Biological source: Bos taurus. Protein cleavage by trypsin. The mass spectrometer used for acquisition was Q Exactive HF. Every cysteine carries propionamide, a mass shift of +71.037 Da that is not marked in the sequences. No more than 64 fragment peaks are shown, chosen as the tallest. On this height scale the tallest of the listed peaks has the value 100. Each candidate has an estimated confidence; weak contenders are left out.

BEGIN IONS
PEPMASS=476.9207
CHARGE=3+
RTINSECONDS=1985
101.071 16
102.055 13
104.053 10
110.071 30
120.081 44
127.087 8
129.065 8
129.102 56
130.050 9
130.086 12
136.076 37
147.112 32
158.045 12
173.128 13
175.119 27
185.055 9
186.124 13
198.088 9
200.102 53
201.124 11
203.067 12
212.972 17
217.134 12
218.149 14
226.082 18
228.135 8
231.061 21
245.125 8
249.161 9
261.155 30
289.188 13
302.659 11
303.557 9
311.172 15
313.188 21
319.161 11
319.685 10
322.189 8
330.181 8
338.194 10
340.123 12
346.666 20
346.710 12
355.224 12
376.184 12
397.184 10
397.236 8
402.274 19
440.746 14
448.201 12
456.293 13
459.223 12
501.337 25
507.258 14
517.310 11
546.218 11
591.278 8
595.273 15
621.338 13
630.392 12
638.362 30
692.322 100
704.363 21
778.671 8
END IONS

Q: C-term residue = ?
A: Lysine (K).

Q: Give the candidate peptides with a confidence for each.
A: LKGPQNVPFEGDK
Confidence: secure, 99%
Competing matches: n/a

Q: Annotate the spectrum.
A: 147.112 y1+ | 319.161 y3+ | 448.201 y4+ | 595.273 y5+ | 692.322 y6+ | 346.666 y6++ | 638.362 b6+ | 319.685 b6++ | 129.102 y1-H2O+ | 130.086 y1-NH3+ | 621.338 b6-NH3+ | 311.172 b6-NH3++ | 397.184 GPQN internal | 546.218 PFEGD internal | 101.071 immonium Q | 102.055 immonium E | 120.081 immonium F